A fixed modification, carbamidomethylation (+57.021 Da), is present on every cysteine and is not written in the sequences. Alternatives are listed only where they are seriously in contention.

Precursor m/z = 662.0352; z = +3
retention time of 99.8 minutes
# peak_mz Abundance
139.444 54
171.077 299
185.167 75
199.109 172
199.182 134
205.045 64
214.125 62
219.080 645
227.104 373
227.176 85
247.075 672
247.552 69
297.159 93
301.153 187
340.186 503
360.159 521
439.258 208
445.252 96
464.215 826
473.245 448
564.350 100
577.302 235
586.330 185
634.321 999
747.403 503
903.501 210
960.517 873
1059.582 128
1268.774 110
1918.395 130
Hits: {"DMIILPELVGGVIGIYN(-nh3)GK": 0.75}
Observed mass: 1983.084 Da
Peak identities:
199.109	internal PE-CO
199.182	internal II-CO
219.080	a2
227.104	internal PE
227.176	internal II
247.075	b2
301.153	y3
340.186	internal LPE
360.159	b3
439.258	internal PELV
445.252	a4
464.215	y4
473.245	b4
577.302	y5
586.330	b5
634.321	y6
747.403	y7
903.501	y9
960.517	y10
1059.582	y11

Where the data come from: Protein digestion was performed with trypsin. The fragments were produced by HCD.